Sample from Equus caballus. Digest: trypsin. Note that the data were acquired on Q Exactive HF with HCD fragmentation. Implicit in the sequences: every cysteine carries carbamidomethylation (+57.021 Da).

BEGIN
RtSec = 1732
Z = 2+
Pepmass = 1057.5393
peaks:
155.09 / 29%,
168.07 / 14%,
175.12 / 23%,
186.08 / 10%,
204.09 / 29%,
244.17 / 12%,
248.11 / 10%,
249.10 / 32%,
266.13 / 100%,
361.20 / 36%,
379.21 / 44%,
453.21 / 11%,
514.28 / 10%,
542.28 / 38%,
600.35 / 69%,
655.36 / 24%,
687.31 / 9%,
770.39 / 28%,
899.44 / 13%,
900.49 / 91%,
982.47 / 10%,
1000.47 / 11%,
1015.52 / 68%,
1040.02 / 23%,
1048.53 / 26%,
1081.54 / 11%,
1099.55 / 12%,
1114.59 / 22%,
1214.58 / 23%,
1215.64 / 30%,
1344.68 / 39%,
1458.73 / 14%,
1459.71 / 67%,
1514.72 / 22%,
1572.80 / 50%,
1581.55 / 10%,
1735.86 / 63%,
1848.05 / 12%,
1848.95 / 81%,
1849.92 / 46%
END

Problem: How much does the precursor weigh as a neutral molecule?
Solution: 2113.064 Da, the result of (m/z minus 1.00728) times 2.

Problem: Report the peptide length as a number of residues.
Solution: Residue count: 18.

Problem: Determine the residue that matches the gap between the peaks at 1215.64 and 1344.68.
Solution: The gap amounts to 129.04; the matching residue is glutamate (E) at residue mass 129.04.

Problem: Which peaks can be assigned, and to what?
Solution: {"175.12": "y1", "600.35": "y5", "900.49": "y8", "1015.52": "y9", "1114.59": "y10", "1215.64": "y11", "1344.68": "y12", "1459.71": "y13", "1572.80": "y14", "1735.86": "y15", "1848.95": "y16", "266.13": "b2", "379.21": "b3", "542.28": "b4", "655.36": "b5", "770.39": "b6", "899.44": "b7", "1000.47": "b8", "1099.55": "b9", "1214.58": "b10", "1514.72": "b13", "248.11": "b2-H2O", "249.10": "b2-NH3", "361.20": "b3-H2O", "982.47": "b8-H2O", "1081.54": "b9-H2O", "514.28": "a4", "1048.53": "p-H2O++"}

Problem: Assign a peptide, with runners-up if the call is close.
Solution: HQLYIDETVN(+0.98)SNVPTNIR (confident, 99%)

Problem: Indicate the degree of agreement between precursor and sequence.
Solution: The calculated m/z is 1057.5293, so the error is +9.5 ppm.